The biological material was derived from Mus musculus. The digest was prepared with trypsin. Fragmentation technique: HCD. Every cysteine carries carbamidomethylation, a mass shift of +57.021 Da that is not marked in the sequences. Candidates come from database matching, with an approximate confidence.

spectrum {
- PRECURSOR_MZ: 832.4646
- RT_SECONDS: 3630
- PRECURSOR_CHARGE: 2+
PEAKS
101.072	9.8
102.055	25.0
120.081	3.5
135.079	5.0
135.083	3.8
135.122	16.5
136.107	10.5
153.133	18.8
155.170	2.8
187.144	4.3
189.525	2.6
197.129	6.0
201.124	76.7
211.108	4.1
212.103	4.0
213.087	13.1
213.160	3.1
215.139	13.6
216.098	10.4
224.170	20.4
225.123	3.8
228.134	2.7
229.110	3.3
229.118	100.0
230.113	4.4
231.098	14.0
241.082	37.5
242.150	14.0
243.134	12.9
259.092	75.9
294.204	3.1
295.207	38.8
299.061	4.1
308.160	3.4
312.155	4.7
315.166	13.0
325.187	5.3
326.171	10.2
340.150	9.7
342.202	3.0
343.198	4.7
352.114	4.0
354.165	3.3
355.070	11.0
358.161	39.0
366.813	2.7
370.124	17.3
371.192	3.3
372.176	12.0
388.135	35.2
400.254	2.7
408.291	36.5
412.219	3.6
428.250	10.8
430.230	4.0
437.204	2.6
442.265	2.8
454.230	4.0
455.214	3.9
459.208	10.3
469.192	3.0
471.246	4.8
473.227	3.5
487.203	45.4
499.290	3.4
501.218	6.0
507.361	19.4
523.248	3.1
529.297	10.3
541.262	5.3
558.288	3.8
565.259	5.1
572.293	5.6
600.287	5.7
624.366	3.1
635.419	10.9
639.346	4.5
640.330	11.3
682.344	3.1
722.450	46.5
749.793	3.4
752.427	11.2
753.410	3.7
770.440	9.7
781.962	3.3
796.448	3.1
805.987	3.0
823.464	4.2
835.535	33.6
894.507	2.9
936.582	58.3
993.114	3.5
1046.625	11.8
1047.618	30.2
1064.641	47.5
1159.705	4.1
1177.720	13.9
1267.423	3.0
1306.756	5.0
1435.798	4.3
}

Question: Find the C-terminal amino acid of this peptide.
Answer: Lysine (K).

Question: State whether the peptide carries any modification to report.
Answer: Yes. Modification list: a heavy SILAC label on K15.

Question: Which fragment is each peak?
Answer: imm. Q = 101.07 | imm. E = 102.06 | y1-H2O = 135.12 | y1-NH3 = 136.11 | y1 = 153.13 | internal TL-CO = 187.14 | internal TL-H2O = 197.13 | a2 = 201.12 | b2-H2O = 211.11 | internal QT-H2O = 212.10 | internal VL = 213.16 | internal TL = 215.14 | internal SQ = 216.10 | y2 = 224.17 | internal EI-H2O = 225.12 | internal QV = 228.13 | b2 = 229.12 | internal QT = 230.11 | internal EE-CO = 231.10 | internal EE-H2O = 241.08 | internal IQ = 242.15 | internal EI = 243.13 | internal EE = 259.09 | y3 = 295.21 | internal SQV = 315.17 | internal IQT-H2O = 325.19 | b3-H2O = 340.15 | internal IQT = 343.20 | internal EEI-H2O = 354.17 | b3 = 358.16 | internal EEE-H2O = 370.12 | internal EIQ = 371.19 | internal EEI = 372.18 | internal EEE = 388.14 | y4 = 408.29 | internal LSQV = 428.25 | internal QTLS = 430.23 | a4 = 459.21 | b4-H2O = 469.19 | b4 = 487.20 | internal EEEI = 501.22 | y5 = 507.36 | a5 = 572.29 | b5 = 600.29 | y6 = 635.42 | y7 = 722.45 | parent-H2O^2 = 823.46 | y8 = 835.54 | y9 = 936.58 | y10-H2O = 1046.63 | y10-NH3 = 1047.62 | y10 = 1064.64 | y11-H2O = 1159.71 | y11 = 1177.72 | y12 = 1306.76 | y13 = 1435.80

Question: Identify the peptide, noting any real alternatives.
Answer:
#1 VEEEIQTLSQVLAAK(+6) 0.99

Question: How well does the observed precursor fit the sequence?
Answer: m/z (calc) = 832.4640; error = +0.7 ppm.

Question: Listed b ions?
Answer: b2, b3, b4 and b5.